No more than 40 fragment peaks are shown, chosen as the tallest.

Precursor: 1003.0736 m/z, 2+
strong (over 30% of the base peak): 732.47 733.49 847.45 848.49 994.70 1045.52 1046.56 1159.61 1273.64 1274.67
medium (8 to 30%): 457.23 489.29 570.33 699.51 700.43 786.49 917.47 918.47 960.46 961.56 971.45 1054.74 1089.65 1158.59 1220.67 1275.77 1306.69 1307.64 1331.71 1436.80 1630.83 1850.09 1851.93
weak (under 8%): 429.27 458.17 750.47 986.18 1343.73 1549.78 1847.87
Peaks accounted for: 429.27 (a2+), 457.23 (b2+), 489.29 (y2+), 570.33 (b3+), 699.51 (b4+), 700.43 (b4+ 13C), 732.47 (y5+), 733.49 (y5+ 13C), 786.49 (b5+), 847.45 (y6+), 848.49 (y6+ 13C), 917.47 (b6+), 918.47 (b6+ 13C), 960.46 (y7+), 1045.52 (b7+), 1158.59 (b8+), 1273.64 (b9+), 1306.69 (y10+)
Candidate peptides: {"(tmt)-NLIESMQIN(deam)GSVLK(tmt)": "99%"}
Modifications: a TMT 6/10/11-plex tag on the N-terminus, deamidation on N9 and a TMT 6/10/11-plex tag on K14
Calculated monoisotopic mass: 2004.1331 Da
Protein's organism: Homo sapiens
Precursor neutral mass: 2004.133 Da
Order not shown by the fragments: N1-L2, G10-V12, L13-K14

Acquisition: The sample is from Homo sapiens. Sample conditions: fraction: 18. Proteins were subjected to digestion with trypsin. Instrument: Orbitrap Fusion Lumos; fragmentation: CID. The fragment scans are low resolution (about ±0.5 m/z).